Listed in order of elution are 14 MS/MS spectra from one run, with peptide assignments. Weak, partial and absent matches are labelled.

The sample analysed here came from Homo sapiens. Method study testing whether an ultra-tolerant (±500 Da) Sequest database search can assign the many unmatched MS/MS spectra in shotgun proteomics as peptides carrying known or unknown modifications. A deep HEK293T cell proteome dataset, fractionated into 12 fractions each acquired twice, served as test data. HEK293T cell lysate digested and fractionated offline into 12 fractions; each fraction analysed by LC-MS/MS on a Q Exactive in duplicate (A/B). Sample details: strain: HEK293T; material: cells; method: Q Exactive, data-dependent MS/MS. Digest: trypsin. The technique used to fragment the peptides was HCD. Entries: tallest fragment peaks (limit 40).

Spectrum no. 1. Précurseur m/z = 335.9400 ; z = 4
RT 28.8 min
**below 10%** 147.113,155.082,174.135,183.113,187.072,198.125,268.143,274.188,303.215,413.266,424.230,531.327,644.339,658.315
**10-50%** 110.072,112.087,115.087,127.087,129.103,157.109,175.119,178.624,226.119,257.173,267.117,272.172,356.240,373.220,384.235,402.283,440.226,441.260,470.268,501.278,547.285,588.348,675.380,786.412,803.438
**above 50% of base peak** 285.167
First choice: RQVGPQSGEVRK
Reliability: 99%
Other possibilities: n/a
Ion assignments:
112.087	immonium R-NH3
127.087	int GP-CO
129.103	y1-H2O
147.113	y1
155.082	int GP
187.072	int GE
198.125	int PQ-CO
226.119	int PQ
257.173	a2
268.143	b2-NH3
285.167	b2
303.215	y2
356.240	a3
384.235	b3
402.283	y3
413.266	a4
424.230	b4-NH3
441.260	b4
531.327	y4
588.348	y5
675.380	y6
786.412	y7-NH3
803.438	y7

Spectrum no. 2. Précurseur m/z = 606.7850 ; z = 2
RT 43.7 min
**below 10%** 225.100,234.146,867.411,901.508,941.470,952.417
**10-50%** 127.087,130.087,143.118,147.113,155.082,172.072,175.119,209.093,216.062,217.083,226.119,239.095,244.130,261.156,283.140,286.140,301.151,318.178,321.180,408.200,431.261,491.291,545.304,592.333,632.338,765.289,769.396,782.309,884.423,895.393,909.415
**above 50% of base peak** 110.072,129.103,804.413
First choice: (carb)-DGIDHSNIGNK
Reliability: 99%
Other possibilities: n/a
Ion assignments:
110.072	immonium H
129.103	y1-H2O
130.087	y1-NH3
147.113	y1
172.072	int GN
216.062	b2
225.100	int HS
244.130	y2-NH3
261.156	y2
286.140	int GID
301.151	a3
318.178	y3
431.261	y4
545.304	y5
632.338	y6
769.396	y7
782.309	b7
884.423	y8
895.393	b8
952.417	b9

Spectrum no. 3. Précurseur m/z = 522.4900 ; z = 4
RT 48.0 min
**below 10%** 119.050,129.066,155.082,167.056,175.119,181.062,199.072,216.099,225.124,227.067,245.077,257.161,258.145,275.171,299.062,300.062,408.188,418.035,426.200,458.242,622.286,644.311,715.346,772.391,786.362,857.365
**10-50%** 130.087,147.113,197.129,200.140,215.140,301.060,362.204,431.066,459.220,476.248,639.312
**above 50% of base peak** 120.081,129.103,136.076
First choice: EDAKPSKDNEDAFYNSQK at M+1
Reliability: 85%
Other possibilities: none of these [15%]
Ion assignments:
120.081	immonium F
129.103	y1-H2O
130.087	y1-NH3
136.076	immonium Y
147.113	y1
200.140	int AK
216.099	int SQ
227.067	b2-H2O
245.077	b2
257.161	y2-H2O
258.145	y2-NH3
275.171	y2
362.204	y3
426.200	b4-H2O
458.242	y4-H2O
459.220	y4-NH3
476.248	y4
622.286	y5-NH3
639.312	y5

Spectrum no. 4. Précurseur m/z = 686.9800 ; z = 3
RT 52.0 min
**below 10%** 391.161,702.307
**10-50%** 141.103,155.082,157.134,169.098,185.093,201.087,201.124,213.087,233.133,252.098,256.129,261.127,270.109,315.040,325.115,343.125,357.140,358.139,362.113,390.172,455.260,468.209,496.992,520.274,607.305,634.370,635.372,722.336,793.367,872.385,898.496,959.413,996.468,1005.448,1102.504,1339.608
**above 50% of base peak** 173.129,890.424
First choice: SLSDNGQPGTPDPADSGGTSAK
Reliability: 90%
Other possibilities: n/a
Ion assignments:
141.103	int PA-CO
155.082	int PG
169.098	int PA
173.129	a2
185.093	int PD-CO
201.124	b2
213.087	int PD
256.129	int PGT
468.209	int PGTPD
520.274	y6
607.305	y7
702.307	b7
722.336	y8
793.367	y9
890.424	y10
1005.448	y11
1102.504	y12
1339.608	y15-H2O

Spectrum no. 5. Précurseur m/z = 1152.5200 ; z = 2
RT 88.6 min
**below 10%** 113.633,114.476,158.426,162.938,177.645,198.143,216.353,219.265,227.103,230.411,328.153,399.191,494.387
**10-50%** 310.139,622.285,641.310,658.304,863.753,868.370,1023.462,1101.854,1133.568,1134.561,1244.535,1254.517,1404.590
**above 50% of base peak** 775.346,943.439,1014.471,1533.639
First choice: STAPETAIEC(cam)TQ(deam)APAPASEDEK
Reliability: 90%
Other possibilities: n/a
Ion assignments:
227.103	int PE
310.139	int PET-H2O
328.153	int PET
641.310	int PETAIE
658.304	b7
775.346	y7
943.439	y9
1014.471	y10
1404.590	y13
1533.639	y14

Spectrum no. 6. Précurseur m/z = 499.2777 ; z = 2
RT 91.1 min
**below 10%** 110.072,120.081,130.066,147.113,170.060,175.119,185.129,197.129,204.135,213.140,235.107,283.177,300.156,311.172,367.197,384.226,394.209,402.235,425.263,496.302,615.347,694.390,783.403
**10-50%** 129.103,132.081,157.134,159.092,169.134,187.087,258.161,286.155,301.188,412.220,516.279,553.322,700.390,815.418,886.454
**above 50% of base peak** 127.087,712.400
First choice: VWPVNTPGK
Reliability: 98%
Other possibilities: n/a
Ion assignments:
129.103	y1-H2O
147.113	y1
159.092	immonium W
169.134	int PV-CO
197.129	int PV
204.135	y2
258.161	a2
283.177	y3-H2O
286.155	b2
301.188	y3
311.172	int PVN
384.226	y4-H2O
402.235	y4
412.220	int PVNT
516.279	y5
615.347	y6
694.390	y7-H2O
712.400	y7

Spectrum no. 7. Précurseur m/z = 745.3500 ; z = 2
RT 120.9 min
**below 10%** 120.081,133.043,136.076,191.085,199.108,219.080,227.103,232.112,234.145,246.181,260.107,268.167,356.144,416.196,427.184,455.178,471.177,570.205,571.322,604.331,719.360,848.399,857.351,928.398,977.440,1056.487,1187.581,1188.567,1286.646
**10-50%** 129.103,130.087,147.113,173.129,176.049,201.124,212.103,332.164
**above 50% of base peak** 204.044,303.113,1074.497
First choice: (carb)-C(cam)VLPEEDSGELAK
Reliability: 99%
Other possibilities: n/a
Ion assignments:
129.103	y1-H2O
130.087	y1-NH3
133.043	immonium C(cam)
147.113	y1
176.049	a1
199.108	int PE-CO
201.124	y2-NH3
204.044	b1
227.103	int PE
303.113	b2
356.144	int PEE
416.196	b3
604.331	y6
719.360	y7
848.399	y8
977.440	y9
1056.487	y10-H2O
1074.497	y10
1187.581	y11
1286.646	y12

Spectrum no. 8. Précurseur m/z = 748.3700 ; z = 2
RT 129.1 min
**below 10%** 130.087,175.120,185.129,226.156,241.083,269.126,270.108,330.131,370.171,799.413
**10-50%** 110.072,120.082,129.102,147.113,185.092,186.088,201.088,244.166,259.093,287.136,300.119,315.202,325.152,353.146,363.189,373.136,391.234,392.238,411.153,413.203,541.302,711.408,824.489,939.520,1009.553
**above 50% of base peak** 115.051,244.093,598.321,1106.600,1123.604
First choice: (carb)-AEEPSDLIGPEAPK
Reliability: 99%
Other possibilities: n/a
Ion assignments:
115.051	b1
129.102	y1-H2O
130.087	y1-NH3
147.113	y1
185.092	int PS
201.088	int EA
226.156	y2-H2O
241.083	int EE-H2O
244.093	b2
244.166	y2
259.093	int EE
300.119	int PSD
315.202	y3
373.136	b3
413.203	int PSDL
541.302	y5
598.321	y6
711.408	y7
824.489	y8
939.520	y9
1123.604	y11

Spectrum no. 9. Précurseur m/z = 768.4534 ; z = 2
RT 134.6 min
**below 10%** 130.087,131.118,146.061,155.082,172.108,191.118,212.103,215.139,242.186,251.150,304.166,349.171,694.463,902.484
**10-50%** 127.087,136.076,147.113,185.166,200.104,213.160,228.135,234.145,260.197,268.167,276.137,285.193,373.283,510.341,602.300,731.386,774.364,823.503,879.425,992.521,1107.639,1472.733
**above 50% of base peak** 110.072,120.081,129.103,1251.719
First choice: (carb)-LKGSGNLEAIHIIK
Reliability: 99%
Other possibilities: n/a
Ion assignments:
110.072	immonium H
129.103	a1
130.087	y1-NH3
147.113	y1
228.135	int NL
242.186	y2-H2O
251.150	int IH
260.197	y2
268.167	b2-NH3
285.193	b2
373.283	y3
510.341	y4
694.463	y6
823.503	y7
1251.719	y12

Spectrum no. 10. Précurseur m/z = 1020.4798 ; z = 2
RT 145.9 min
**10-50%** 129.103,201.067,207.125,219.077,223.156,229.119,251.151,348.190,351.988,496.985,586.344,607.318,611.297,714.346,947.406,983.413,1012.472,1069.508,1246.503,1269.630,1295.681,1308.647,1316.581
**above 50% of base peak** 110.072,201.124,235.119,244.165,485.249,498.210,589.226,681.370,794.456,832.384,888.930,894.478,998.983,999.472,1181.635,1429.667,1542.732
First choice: (carb)-GYPHLC(cam)SIC(cam)DLPVHSNK
Reliability: 99%
Other possibilities: n/a
Ion assignments:
110.072	immonium H
129.103	y1-H2O
201.124	int SI
207.125	int PH-CO
223.156	int HL-CO
229.119	int DL
235.119	int PH
251.151	int HL
348.190	y3
485.249	y4
498.210	b4
611.297	b5
681.370	y6
794.456	y7
888.930	y15^2+
1069.508	y9
1246.503	b10
1269.630	y11
1429.667	y12
1542.732	y13

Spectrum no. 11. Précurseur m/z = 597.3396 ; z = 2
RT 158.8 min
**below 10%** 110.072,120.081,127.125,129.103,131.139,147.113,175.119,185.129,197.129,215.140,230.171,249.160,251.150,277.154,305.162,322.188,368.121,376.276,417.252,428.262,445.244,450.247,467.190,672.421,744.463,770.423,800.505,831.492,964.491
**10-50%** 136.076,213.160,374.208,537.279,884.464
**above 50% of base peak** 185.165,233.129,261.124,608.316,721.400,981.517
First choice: VIPYIASQFR
Reliability: 99%
Other possibilities: n/a
Ion assignments:
120.081	immonium F
136.076	immonium Y
175.119	y1
185.129	int IA
185.165	a2
213.160	b2
233.129	int PY-CO
249.160	int YI-CO
261.124	int PY
277.154	int YI
305.162	y2-NH3
322.188	y2
374.208	int IPY
445.244	int PYIA
450.247	y3
537.279	y4
608.316	y5
721.400	y6
884.464	y7
964.491	y8-NH3
981.517	y8

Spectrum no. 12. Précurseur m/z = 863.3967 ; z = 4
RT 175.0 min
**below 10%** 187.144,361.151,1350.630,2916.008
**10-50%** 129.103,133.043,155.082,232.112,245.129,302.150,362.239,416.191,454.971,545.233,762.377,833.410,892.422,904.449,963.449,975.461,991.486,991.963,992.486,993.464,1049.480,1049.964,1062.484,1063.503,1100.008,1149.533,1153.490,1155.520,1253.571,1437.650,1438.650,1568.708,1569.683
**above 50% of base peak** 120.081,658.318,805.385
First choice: RGSDELFSTC(cam)VTN(deam)GPFIMSSNSASAANGNDSKK
Reliability: 99%
Other possibilities: n/a
Ion assignments:
120.081	immonium F
129.103	y1-H2O
133.043	immonium C(cam)
155.082	int GP
245.129	int PF
302.150	y9^3+
361.151	int TC(cam)V
362.239	y3
416.191	b4
545.233	b5
658.318	b6
762.377	y7
805.385	b7
833.410	y8
892.422	b8
904.449	y9
963.449	y19^2+
975.461	b9-H2O
991.486	y10
991.963	y20^2+
993.464	b9
1049.480	y21^2+
1100.008	y22^2+
1149.533	y12
1153.490	b10
1350.630	y14
1437.650	y15
1438.650	y15 13C
1568.708	y16

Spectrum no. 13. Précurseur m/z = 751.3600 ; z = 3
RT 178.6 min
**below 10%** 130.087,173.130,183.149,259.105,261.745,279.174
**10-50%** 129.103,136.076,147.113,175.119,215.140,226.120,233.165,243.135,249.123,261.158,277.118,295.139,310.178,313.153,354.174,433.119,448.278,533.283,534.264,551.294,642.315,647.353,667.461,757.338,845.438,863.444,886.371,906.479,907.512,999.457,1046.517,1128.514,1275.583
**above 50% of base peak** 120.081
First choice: QHSVVPSQIFELEDGTSSYK at M+1
Reliability: 80%
Other possibilities: QHSVVPSQ(deam)IFELEDGTSSYK [5%]
Ion assignments, taking the likeliest candidate:
120.081	immonium F
129.103	y1-H2O
130.087	y1-NH3
136.076	immonium Y
147.113	y1
215.140	int EL-CO
243.135	int EL
249.123	int FE-CO
277.118	int FE
295.139	int PSQ-H2O
310.178	y2
313.153	int PSQ
533.283	b5-H2O
534.264	b5-NH3
551.294	b5
642.315	y6
757.338	y7
845.438	b8-H2O
863.444	b8
886.371	y8
999.457	y9
1128.514	y10
1275.583	y11

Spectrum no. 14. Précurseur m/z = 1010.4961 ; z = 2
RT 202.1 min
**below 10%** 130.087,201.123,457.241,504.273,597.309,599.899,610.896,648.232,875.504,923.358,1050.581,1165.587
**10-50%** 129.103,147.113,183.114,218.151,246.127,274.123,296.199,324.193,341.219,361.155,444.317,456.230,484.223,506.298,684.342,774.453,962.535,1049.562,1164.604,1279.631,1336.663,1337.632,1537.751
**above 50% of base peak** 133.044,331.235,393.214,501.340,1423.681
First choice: (pyro)-QVIC(cam)LSGDDSSTC(cam)IGILAK
Reliability: 99%
Other possibilities: n/a
Ion assignments:
129.103	y1-H2O
130.087	y1-NH3
133.044	immonium C(cam)
147.113	y1
183.114	a2
201.123	y2-NH3
218.151	y2
246.127	int IC(cam)-CO
274.123	int IC(cam)
296.199	a3
324.193	b3
331.235	y3
361.155	int C(cam)LS
444.317	y4
456.230	a4
484.223	b4
501.340	y5
597.309	b5
684.342	b6
774.453	y7
875.504	y8
962.535	y9
1049.562	y10
1164.604	y11
1279.631	y12
1336.663	y13
1423.681	y14